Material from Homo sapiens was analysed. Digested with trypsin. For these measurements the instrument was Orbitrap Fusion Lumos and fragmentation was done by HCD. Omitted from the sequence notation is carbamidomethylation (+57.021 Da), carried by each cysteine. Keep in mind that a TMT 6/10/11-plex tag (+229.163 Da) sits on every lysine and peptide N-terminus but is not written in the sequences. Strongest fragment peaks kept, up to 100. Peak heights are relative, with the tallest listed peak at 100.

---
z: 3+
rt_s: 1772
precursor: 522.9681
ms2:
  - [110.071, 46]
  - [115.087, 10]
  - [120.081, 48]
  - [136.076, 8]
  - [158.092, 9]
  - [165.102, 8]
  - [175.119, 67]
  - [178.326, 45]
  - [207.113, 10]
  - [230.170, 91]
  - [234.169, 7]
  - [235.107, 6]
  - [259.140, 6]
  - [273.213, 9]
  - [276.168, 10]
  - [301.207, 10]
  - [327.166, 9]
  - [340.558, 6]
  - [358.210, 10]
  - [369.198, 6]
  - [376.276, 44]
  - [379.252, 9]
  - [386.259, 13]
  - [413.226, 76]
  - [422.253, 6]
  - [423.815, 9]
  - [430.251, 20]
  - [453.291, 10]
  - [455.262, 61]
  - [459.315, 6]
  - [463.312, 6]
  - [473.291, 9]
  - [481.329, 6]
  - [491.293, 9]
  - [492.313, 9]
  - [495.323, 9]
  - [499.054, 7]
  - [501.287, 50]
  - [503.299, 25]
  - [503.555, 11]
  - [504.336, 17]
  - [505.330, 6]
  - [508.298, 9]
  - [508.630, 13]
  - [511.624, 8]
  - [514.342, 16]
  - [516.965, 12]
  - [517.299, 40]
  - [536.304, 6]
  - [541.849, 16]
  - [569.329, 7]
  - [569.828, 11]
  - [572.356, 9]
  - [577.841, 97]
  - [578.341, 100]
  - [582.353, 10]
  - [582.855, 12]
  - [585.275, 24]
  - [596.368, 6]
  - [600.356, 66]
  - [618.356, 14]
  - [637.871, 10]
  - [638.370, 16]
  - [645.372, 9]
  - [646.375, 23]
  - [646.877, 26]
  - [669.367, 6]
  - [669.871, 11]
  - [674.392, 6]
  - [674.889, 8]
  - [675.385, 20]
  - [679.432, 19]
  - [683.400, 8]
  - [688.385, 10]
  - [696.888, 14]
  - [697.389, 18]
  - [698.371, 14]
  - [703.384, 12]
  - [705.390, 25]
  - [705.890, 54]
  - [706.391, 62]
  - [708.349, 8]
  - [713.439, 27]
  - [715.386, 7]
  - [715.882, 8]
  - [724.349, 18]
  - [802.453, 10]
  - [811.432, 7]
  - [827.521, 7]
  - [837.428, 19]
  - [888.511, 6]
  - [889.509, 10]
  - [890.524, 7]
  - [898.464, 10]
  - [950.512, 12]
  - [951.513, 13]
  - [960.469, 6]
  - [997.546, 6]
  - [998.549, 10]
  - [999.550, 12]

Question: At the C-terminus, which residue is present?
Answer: R, that is, arginine.

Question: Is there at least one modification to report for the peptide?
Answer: No, nothing to report.

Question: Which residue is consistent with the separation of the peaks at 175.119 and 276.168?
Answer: For a gap of 101.049, the match is threonine (T), with residue mass 101.048.

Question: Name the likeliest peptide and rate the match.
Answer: AEAVLLRGDHTR
Confidence in the match: 99%
Next best: nothing close

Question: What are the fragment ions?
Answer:
ion	m/z
imm. H	110.071
y1-17	158.092
y1	175.119
intact tag	230.170
y2-17	259.140
a1	273.213
y2	276.168
b1	301.207
y3	413.226
b2	430.251
a3	473.291
b3	501.287
p-18(3+)	516.965
p-17(3+)	517.299
y10(2+)	569.329
b9(2+)	577.841
b9(2+) M+1	578.341
y5	585.275
b4	600.356
b10(2+)	646.375
b10(2+) M+1	646.877
b11-17(2+)	688.385
b11(2+)	696.888
b11(2+) M+1	697.389
b5	713.439
y6-17	724.349
y7-17	837.428
y8-17	950.512
y8-17 M+1	951.513

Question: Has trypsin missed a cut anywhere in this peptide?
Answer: Cleavage did not occur after R7; the total is 1.